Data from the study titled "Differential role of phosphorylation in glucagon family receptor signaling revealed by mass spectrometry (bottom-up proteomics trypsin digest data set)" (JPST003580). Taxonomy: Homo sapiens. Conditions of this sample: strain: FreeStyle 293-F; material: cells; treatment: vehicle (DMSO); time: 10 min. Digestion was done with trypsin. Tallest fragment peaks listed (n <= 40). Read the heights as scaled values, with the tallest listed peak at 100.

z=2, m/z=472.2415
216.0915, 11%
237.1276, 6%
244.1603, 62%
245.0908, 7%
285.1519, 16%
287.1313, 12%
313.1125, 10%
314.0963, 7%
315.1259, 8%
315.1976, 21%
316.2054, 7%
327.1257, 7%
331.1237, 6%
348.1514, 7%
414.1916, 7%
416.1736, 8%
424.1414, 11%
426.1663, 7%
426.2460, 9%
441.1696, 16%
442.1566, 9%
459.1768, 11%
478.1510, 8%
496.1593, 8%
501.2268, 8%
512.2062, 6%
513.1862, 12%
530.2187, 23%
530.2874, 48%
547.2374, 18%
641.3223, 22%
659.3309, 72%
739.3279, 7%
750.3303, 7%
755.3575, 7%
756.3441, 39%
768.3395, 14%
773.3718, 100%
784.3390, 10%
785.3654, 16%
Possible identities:
#1 (+57.02)-LNESQAPK - strong, 85%
Modifications: carbamidomethylation on the N-terminus; Theoretical neutral mass: 942.4771 Da; Precursor error: -9.1 ppm; Intensity explained: 65%; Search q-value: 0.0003; Source protein: Immunoglobulin G-binding protein A (spa, P38507); Neutral mass: 942.468 Da
Matched peaks: 244.1603 -> y2, 315.1976 -> y3, 530.2874 -> y5, 659.3309 -> y6, 773.3718 -> y7, 285.1519 -> b2, 414.1916 -> b3, 501.2268 -> b4, 641.3223 -> y6-H2O, 755.3575 -> y7-H2O, 756.3441 -> y7-NH3, 287.1313 -> int SQA, 313.1125 -> int NES-H2O, 331.1237 -> int NES, 416.1736 -> int ESQA, 459.1768 -> int NESQ